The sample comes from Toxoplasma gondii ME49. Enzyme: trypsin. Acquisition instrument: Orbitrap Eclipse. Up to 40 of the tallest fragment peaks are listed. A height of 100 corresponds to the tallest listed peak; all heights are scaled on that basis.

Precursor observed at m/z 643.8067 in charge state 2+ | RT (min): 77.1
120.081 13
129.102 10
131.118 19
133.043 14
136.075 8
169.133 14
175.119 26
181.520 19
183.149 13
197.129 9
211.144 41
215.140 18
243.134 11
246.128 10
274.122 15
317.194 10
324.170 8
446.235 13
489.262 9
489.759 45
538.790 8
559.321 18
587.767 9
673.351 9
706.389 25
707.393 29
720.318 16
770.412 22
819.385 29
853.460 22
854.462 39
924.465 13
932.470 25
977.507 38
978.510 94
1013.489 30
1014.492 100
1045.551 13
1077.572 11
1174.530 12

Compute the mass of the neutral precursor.
In daltons, 1285.599, from (m/z − 1.00728) × 2.

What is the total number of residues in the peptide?
Residues: 10.

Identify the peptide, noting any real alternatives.
1. LC[Carbamidomethyl]C[Carbamidomethyl]FFLEAAR (99%)

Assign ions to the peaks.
[(120.081, "imm. F"), (133.043, "imm. C(cam)"), (175.119, "y1"), (246.128, "a2"), (274.122, "b2"), (317.194, "y3"), (446.235, "y4"), (559.321, "y5"), (706.389, "y6"), (853.460, "y7"), (1013.489, "y8")]

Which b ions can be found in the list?
b2.